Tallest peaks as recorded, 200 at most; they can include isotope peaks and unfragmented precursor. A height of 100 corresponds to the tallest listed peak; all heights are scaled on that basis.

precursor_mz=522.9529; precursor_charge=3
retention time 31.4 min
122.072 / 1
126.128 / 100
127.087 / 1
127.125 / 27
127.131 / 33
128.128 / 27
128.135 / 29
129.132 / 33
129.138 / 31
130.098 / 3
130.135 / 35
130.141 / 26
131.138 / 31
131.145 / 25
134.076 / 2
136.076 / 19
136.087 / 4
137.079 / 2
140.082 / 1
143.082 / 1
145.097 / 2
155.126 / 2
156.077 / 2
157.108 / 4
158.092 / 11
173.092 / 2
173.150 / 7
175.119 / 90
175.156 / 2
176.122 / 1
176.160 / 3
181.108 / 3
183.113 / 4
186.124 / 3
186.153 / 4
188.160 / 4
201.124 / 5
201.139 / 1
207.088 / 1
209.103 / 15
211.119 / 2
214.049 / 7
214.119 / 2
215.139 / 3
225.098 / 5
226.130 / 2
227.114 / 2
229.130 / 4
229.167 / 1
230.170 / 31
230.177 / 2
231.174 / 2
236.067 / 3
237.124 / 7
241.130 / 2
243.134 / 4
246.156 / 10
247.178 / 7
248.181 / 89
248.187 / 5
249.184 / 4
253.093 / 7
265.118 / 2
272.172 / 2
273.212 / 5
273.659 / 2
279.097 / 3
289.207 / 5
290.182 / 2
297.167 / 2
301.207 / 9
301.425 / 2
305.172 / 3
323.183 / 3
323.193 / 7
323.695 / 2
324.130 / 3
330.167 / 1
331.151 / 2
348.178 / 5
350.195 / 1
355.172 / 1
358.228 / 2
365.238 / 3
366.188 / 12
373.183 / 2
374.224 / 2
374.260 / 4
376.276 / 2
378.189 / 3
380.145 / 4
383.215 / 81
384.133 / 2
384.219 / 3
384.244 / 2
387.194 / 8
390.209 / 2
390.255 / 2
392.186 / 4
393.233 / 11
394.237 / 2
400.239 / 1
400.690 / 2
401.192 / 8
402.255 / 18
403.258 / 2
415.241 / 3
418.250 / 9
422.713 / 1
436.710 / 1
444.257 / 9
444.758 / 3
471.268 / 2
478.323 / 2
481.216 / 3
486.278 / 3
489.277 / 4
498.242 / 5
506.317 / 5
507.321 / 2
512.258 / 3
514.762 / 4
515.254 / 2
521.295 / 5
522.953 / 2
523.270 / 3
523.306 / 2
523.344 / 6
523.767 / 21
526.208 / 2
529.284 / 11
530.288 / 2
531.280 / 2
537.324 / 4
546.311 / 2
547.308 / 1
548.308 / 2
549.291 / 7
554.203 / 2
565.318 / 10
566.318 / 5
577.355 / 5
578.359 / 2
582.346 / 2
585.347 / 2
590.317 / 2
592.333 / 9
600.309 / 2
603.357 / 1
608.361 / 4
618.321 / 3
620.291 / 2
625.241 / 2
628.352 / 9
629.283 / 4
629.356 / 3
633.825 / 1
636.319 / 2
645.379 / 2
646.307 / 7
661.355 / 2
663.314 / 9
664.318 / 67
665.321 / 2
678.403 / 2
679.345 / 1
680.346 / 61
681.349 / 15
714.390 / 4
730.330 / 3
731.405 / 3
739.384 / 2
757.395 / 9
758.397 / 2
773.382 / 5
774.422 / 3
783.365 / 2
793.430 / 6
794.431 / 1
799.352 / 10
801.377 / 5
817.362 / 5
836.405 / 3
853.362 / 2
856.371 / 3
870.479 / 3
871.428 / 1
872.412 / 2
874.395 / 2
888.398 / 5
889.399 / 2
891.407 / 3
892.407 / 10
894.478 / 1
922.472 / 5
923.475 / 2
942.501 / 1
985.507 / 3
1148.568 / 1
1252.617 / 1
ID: [+229.1629]-ATYDIEVNTRR
ID confidence: 99%
PTMs: a TMT 6/10/11-plex tag on the N-terminus
Molecular formula: C64[13C]4H112N19[15N]O22
Theoretical neutral mass: 1565.8365 Da
Precursor mass error: +0.3 ppm
Intensity explained: 52%
Bond coverage: 8 of 10
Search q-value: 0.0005
Peak labels: 175.119 -> y1, 546.311 -> y4, 273.659 -> y4^2+, 645.379 -> y5, 323.193 -> y5^2+, 774.422 -> y6, 444.257 -> y7^2+, 633.825 -> y10^2+, 301.207 -> b1, 402.255 -> b2, 565.318 -> b3, 680.346 -> b4, 793.430 -> b5, 922.472 -> b6, 157.108 -> y1-18, 158.092 -> y1-17, 415.241 -> y3-17, 529.284 -> y4-17, 628.352 -> y5-17, 757.395 -> y6-17, 870.479 -> y7-17, 985.507 -> y8-17, 1148.568 -> y9-17, 384.244 -> b2-18, 273.212 -> a1, 374.260 -> a2, 537.324 -> a3, 894.478 -> a6, 522.953 -> prec^3+, 380.145 -> int TYD, 471.268 -> int VNTR, 136.076 -> immonium Y, 230.170 -> cleaved tag, 126.128 -> reporter, 127.125 -> reporter, 127.131 -> reporter, 128.128 -> reporter, 128.135 -> reporter, 129.132 -> reporter, 129.138 -> reporter, 130.135 -> reporter, 130.141 -> reporter, 131.138 -> reporter, 131.145 -> reporter, 137.079 -> immonium Y isotope, 176.122 -> y1 isotope, 231.174 -> cleaved tag isotope, 323.695 -> y5^2+ isotope, 403.258 -> b2 isotope, 444.758 -> y7^2+ isotope, 530.288 -> y4-17 isotope, 566.318 -> b3 isotope, 629.356 -> y5-17 isotope, 681.349 -> b4 isotope, 758.397 -> y6-17 isotope, 794.431 -> b5 isotope, 923.475 -> b6 isotope

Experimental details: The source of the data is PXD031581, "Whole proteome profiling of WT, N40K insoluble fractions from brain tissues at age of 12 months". The sample was taken from Mus musculus. Digested with trypsin. Spectra were recorded on Q Exactive HF using HCD fragmentation.